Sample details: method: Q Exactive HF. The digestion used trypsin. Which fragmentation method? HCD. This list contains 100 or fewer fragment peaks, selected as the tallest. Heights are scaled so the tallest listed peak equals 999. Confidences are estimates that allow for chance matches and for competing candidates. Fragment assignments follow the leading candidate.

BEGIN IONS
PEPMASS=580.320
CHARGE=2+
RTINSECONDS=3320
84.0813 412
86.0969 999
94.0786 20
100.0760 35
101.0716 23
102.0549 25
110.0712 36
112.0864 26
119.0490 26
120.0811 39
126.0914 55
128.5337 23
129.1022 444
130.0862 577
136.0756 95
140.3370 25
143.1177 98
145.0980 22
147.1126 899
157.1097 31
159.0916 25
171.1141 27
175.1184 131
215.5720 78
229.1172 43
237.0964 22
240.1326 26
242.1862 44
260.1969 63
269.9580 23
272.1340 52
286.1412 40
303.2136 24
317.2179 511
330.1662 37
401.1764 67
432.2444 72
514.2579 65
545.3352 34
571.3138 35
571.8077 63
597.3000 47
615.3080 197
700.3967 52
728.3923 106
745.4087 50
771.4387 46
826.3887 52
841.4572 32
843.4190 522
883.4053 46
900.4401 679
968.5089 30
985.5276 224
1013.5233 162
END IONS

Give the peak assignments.
84.08: immonium K-NH3
86.10: immonium L/I
102.05: immonium E
112.09: immonium R-NH3
129.10: y1-H2O
130.09: y1-NH3
143.12: int. GI-CO
147.11: y1
171.11: int. GI
229.12: int. LD
242.19: y2-H2O
260.20: y2
272.13: b2
286.14: int. LDG
317.22: y3
330.17: int. TLD
401.18: b3
432.24: y4
514.26: b4
571.31: prec-H2O++
571.81: prec-NH3++
597.30: b5-H2O
615.31: b5
700.40: a6
728.39: b6
826.39: b7-NH3
843.42: b7
883.41: b8-NH3
900.44: b8
985.53: a9
1013.52: b9

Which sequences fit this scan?
RDELTLDGIK, probability 0.99

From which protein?
RNA helicase (PANT1444_LOCUS18692, A0A6T7TRS1, Phaeocystis antarctica), residues 227 to 236 (other genes whose proteins hold it: 1).

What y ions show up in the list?
y1, y2, y3 and y4.

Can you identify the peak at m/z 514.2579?
Peak at m/z 514.2579, assigned b4: the first 4 residues (RDEL), charge 1+.